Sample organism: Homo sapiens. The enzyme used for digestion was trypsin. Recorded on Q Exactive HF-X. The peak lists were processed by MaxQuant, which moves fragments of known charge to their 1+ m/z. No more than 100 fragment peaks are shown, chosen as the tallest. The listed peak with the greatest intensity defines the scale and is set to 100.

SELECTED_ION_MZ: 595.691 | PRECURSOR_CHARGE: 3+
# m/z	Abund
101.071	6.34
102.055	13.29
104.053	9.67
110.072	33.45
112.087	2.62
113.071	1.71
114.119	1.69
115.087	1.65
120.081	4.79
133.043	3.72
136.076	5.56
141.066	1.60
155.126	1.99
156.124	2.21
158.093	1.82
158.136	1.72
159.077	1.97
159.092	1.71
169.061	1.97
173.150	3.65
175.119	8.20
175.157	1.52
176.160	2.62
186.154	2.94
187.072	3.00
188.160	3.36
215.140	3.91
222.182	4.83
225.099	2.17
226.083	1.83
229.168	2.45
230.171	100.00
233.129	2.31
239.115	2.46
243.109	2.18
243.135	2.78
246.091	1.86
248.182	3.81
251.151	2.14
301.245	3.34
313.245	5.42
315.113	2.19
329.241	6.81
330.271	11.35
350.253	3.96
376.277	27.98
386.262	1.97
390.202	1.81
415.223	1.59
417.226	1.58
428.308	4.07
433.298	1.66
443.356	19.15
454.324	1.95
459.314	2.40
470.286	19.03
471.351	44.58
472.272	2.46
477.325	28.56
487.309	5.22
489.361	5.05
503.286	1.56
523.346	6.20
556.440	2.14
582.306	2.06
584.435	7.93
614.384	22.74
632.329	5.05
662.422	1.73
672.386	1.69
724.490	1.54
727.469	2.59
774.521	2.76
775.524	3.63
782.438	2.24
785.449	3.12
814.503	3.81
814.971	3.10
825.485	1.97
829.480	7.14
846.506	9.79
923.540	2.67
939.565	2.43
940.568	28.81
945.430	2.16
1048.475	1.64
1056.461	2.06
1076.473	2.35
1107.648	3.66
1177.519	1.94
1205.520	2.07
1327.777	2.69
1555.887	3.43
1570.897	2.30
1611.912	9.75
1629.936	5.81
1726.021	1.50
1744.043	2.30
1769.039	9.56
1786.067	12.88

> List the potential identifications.
(tmt)-VVFRDPYRFK(tmt) (almost certain, 99%)

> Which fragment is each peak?
230.171: cleaved tag, 376.277: y1, 470.286: y5(2+), 846.506: b5, 829.480: b5-NH3, 329.241: b1, 523.346: y2, 136.076: Imm-Y, 120.081: Imm-F, 428.308: b2, 301.245: a1, 112.087: Imm-R-NH3, 939.565: y5, 825.485: y4-NH3, 662.422: y3-NH3

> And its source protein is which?
Large ribosomal subunit protein uL2 (RPL8, P62917), residues 61 to 70.

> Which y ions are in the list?
y1, y2 and y5.

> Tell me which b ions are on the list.
b1, b2 and b5.

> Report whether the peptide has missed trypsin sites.
Missed sites: 2, after R4 and R8.